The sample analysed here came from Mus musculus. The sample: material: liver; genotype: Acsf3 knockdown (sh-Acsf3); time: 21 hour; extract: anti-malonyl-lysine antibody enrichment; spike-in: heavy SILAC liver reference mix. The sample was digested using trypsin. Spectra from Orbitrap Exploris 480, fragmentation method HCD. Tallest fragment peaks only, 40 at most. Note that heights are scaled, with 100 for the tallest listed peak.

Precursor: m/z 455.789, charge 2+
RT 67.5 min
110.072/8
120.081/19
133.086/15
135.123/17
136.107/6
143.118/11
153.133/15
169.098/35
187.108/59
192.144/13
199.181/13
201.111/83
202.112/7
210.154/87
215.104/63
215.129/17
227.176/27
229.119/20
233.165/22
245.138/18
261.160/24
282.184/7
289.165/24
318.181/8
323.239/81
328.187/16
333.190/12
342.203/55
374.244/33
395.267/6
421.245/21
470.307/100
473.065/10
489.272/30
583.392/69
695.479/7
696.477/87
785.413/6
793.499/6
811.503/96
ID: VDLLFLGK[Label:13C(6)]
Match probability: 0.99
Other contenders: nothing close
Mods: a heavy SILAC label on K8
Monoisotopic mass: 909.5631 Da
Share of listed intensity explained: 77%
Neutral mass: 909.563 Da
Explained peaks:
mz,ion
470.307,y4
811.503,y7
696.477,y6
210.154,y2
323.239,y3
583.392,y5
215.104,b2
187.108,a2
342.203,internal DLL
374.244,internal LLF
489.272,internal DLLF
227.176,internal LL
261.160,internal LF
233.165,internal LF-CO
229.119,internal DL
120.081,F immonium
135.123,y1-H2O
328.187,b3
153.133,y1
199.181,internal LL-CO
192.144,y2-H2O
318.181,internal FLG
136.107,y1-NH3
793.499,y7-H2O